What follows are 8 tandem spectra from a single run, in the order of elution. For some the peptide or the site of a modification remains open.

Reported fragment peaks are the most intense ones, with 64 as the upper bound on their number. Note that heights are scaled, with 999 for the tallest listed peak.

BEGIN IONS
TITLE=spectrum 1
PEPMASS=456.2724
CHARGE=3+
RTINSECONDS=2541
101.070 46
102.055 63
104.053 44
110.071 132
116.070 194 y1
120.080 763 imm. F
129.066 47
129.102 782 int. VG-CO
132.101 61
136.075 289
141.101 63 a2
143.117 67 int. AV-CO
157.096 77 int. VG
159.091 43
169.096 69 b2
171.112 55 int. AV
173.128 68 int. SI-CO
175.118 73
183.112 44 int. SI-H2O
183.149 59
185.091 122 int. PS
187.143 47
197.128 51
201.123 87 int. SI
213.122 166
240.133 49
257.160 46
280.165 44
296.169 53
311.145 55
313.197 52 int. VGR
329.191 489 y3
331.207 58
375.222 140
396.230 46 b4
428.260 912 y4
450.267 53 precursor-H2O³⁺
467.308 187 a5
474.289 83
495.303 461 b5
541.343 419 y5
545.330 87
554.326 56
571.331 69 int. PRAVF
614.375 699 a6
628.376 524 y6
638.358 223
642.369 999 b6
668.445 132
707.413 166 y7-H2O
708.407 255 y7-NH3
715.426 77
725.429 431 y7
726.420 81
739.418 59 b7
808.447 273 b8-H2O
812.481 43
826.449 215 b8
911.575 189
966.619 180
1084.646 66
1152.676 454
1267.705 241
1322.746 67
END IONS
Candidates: {"APRAVFPSIVGRP": "strong, 90%"}

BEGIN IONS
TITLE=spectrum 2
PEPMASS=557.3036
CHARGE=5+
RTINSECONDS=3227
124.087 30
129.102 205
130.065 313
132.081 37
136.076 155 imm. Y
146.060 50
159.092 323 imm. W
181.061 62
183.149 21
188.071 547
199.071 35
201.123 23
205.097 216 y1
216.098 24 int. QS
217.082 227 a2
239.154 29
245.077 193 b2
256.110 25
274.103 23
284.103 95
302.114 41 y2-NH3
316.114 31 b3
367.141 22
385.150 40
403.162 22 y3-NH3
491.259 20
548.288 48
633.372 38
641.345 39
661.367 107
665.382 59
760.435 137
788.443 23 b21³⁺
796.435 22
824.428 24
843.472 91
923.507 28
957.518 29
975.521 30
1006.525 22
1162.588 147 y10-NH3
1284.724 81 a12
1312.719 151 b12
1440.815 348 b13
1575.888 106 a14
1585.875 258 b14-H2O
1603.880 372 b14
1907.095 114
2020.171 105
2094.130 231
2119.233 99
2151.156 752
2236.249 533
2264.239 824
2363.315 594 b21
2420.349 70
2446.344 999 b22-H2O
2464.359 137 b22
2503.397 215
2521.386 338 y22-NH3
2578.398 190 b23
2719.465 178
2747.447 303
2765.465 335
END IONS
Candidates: {"DEAQSKRGILTLKYPIEHGIITNW": "strong, 90%"}

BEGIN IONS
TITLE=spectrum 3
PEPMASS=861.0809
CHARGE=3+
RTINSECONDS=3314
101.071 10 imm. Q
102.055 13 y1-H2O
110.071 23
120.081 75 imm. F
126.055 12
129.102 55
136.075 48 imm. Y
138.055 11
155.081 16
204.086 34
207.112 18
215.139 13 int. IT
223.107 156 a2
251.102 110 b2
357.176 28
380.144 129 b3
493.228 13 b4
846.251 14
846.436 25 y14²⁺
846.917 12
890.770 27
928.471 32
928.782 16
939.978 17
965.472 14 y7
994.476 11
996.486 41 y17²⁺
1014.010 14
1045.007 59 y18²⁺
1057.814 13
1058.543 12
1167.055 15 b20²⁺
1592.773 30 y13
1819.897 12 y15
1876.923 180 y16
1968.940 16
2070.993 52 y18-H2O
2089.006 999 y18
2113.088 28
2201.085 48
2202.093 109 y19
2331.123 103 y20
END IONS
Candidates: {"SYELPDGQVITIGNERFRC(+57.02)PET": "strong, 90%"}

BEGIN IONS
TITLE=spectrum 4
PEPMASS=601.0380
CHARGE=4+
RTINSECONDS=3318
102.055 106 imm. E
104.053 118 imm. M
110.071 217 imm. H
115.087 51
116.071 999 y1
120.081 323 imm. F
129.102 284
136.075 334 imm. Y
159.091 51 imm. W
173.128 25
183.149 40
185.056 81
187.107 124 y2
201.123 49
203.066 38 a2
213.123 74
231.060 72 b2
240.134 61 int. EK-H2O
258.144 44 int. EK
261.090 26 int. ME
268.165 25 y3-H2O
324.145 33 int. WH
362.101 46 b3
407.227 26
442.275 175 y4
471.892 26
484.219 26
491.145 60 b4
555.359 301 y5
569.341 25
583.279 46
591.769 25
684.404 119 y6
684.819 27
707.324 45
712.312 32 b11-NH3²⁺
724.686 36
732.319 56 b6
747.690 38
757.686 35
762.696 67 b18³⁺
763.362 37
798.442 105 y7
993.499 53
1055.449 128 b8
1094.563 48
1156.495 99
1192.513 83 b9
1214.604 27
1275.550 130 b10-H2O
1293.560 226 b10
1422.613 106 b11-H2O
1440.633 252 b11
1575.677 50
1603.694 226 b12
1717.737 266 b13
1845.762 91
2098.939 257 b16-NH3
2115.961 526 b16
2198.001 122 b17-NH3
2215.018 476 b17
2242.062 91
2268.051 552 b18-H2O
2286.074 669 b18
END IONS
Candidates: {"DDMEKIWHHTFYNELRVAP": "very strong, 99%"}

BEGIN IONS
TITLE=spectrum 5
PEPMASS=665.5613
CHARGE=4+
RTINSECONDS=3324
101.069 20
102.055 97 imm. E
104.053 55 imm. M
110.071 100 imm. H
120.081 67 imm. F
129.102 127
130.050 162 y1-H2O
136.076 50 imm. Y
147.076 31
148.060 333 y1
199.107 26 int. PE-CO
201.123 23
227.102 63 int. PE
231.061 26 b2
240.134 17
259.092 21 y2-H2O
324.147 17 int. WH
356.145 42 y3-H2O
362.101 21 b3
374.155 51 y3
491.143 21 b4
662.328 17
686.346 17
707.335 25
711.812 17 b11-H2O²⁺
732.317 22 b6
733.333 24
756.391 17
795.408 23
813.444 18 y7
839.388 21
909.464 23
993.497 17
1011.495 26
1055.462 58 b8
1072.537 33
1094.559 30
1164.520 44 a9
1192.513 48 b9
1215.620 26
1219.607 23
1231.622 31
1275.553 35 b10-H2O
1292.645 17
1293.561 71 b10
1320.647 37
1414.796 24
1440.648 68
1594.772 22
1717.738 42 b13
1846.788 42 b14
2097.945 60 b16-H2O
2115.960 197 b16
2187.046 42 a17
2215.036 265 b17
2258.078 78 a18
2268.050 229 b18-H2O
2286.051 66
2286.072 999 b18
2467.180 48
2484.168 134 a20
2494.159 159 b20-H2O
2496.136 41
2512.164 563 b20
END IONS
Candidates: {"DDMEKIWHHTFYNELRVAPEE": "very strong, 99%"}

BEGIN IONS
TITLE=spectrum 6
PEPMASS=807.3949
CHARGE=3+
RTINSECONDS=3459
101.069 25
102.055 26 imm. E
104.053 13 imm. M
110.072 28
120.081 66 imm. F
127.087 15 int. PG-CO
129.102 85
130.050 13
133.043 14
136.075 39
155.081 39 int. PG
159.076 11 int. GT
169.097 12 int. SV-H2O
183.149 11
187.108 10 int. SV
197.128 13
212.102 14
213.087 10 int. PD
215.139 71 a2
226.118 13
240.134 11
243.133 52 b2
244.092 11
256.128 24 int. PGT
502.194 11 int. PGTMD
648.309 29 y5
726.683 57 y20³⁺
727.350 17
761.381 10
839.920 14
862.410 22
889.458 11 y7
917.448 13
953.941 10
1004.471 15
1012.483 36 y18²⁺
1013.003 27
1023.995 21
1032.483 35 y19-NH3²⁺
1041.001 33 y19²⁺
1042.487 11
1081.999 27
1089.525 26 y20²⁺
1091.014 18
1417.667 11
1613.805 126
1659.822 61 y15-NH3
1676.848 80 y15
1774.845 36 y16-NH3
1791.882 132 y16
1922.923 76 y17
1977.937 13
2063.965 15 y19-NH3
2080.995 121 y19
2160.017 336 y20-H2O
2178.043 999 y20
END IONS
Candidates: {"LEPGTMDSVRSGPFGQIFRPDN": "weak, 45%", "LEPGTMDSVRSGPFGQLFRPDN": "weak, 45%"}

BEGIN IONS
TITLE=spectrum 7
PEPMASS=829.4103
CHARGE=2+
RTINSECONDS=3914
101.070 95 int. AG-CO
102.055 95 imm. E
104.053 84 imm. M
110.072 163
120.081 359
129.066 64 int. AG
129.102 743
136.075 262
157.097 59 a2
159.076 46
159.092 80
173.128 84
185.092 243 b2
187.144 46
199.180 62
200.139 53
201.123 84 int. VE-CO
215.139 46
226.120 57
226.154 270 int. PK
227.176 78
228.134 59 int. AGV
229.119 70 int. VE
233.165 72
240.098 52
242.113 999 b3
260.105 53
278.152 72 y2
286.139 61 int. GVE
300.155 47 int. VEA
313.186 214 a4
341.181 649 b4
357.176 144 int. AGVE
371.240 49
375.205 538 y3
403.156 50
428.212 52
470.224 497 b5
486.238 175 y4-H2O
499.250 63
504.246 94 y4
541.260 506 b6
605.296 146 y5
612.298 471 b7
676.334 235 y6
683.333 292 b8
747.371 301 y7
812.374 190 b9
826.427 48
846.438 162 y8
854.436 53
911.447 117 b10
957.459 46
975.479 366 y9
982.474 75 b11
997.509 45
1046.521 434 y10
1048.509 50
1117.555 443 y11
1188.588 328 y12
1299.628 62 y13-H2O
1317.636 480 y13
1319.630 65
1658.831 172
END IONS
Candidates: {"(+42.01)-AAGVEAAAEVAATEPKM": "very strong, 99%"}

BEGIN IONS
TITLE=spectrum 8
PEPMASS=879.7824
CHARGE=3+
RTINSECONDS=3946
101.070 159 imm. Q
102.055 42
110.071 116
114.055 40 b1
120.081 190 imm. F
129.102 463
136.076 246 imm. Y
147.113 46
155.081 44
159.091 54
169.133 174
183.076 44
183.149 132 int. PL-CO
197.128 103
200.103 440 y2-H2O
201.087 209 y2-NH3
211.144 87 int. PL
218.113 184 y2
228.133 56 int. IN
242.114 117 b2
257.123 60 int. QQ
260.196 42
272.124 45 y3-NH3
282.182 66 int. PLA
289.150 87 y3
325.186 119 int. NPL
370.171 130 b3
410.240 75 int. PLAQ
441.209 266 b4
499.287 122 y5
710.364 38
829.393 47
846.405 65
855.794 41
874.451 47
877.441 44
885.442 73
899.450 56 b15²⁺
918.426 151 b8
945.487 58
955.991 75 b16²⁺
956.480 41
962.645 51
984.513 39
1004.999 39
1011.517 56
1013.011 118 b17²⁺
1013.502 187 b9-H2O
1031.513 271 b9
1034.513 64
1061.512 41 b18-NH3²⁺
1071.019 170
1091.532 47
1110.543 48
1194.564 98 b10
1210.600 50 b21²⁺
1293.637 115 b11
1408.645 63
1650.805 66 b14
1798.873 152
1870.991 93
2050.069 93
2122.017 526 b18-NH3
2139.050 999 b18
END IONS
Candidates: {"(+42.01)-AQQAADKYLYVDKNFINNPLAQA": "very strong, 99%"}

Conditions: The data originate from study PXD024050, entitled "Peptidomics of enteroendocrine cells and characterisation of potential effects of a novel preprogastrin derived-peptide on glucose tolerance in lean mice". The biological material was derived from Mus musculus. The peptides were measured without protease digestion. Measured on Q Exactive.